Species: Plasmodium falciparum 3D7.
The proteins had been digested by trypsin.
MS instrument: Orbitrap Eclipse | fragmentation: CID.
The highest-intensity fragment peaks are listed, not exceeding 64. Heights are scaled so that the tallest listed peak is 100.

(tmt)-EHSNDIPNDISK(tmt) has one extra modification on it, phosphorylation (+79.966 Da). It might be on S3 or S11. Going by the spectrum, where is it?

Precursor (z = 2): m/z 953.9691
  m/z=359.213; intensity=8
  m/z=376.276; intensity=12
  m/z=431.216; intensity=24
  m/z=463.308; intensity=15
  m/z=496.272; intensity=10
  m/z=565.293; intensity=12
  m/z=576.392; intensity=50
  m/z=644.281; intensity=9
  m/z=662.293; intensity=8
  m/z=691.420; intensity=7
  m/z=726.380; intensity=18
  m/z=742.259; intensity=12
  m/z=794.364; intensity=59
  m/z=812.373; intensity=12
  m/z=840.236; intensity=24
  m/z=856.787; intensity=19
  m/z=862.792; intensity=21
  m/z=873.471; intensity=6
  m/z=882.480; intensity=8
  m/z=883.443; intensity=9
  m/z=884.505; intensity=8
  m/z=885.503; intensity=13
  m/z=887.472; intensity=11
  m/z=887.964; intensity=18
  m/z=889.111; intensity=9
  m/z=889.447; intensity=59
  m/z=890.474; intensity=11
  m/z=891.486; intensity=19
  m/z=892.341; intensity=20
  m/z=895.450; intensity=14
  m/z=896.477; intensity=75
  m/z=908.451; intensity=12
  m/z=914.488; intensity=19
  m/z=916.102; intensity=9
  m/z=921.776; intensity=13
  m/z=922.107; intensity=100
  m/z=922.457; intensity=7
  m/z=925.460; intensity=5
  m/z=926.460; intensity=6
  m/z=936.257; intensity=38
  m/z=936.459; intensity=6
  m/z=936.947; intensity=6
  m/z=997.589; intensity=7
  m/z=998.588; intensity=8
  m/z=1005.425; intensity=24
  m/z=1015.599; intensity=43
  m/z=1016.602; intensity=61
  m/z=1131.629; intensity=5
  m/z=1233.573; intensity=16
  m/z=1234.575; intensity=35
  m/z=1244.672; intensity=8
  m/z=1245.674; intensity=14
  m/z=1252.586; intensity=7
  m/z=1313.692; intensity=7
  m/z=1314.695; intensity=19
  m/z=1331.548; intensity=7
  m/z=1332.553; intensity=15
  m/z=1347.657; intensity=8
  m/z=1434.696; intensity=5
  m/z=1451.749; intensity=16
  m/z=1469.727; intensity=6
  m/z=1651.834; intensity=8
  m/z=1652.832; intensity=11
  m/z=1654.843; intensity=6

The evidence from y3+ at 576.392, b6+ at 1005.425 and y7+ at 1015.599 fits S3 and not S11. Assigned site S3: (tmt)-EHS(ph)NDIPNDISK(tmt).

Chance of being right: 99%
Peaks accounted for:
mz,ion
359.213,b1+
376.276,y1+
463.308,y2+
496.272,b2+
565.293,b3-H3PO4+
576.392,y3+
691.420,y4+
794.364,b5-H3PO4+
884.505,y6-H2O+
892.341,b5+
997.589,y7-H2O+
998.588,y7-H2O+ M+1
1005.425,b6+
1015.599,y7+
1233.573,b9-H3PO4+
1244.672,y9+
1313.692,y10-H3PO4+
1331.548,b9+